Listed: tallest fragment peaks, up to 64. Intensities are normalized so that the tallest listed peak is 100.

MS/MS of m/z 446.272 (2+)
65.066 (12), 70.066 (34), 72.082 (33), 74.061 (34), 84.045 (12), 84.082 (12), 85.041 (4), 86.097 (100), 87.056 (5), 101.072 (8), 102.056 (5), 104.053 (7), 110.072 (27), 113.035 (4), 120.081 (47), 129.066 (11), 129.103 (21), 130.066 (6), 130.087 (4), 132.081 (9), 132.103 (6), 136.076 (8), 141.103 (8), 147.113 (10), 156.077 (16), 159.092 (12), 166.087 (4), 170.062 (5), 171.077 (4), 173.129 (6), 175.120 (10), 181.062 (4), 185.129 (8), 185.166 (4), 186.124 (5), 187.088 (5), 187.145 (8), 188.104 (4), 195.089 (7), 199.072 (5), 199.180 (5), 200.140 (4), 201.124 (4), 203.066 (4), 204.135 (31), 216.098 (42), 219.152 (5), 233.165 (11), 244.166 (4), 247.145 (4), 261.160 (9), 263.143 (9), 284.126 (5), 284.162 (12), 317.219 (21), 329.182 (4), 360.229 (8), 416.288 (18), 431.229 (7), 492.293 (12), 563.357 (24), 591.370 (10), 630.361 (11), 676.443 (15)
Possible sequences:
  TNIFVIGK: 99%
Modifications: none
Calculated mass: 890.5226 Da
Backbone bonds with an ion: 6 of 7
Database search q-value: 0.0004
Protein's organism: Nematostella vectensis
Observed mass: 890.529 Da
Peaks accounted for:
65.066 12 ?
70.066 34 ?
72.082 33 V immonium
74.061 34 a1
84.045 12 ?
84.082 12 K-NH3 immonium
85.041 4 ?
86.097 100 L/I immonium
87.056 5 N immonium
101.072 8 ?
102.056 5 ?
104.053 7 ?
110.072 27 ?
113.035 4 ?
120.081 47 F immonium
129.066 11 ?
129.103 21 y1-H2O
130.066 6 ?
130.087 4 y1-NH3
132.081 9 ?
132.103 6 ?
136.076 8 ?
141.103 8 ?
147.113 10 y1
156.077 16 ?
159.092 12 ?
166.087 4 ?
170.062 5 ?
171.077 4 ?
173.129 6 ?
175.120 10 ?
181.062 4 ?
185.129 8 ?
185.166 4 ?
186.124 5 y2-H2O
187.088 5 ?
187.145 8 ?
188.104 4 a2
195.089 7 ?
199.072 5 b2-NH3
199.180 5 ?
200.140 4 ?
201.124 4 ?
203.066 4 ?
204.135 31 y2
216.098 42 b2
219.152 5 int FV-CO
233.165 11 int IF-CO
244.166 4 ?
247.145 4 int FV
261.160 9 int IF
263.143 9 ?
284.126 5 ?
284.162 12 ?
317.219 21 y3
329.182 4 b3
360.229 8 int IFV
416.288 18 y4
431.229 7 ?
492.293 12 ?
563.357 24 y5
591.370 10 ?
630.361 11 ?
676.443 15 y6

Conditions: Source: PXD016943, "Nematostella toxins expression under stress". Sample from Nematostella vectensis. Conditions of this sample: material: whole polyps (3 females pooled); strain: North Carolina population; treatment: control (20 °C, normal conditions). The proteins had been digested by trypsin. Fragmentation by HCD; spectra measured on Q Exactive.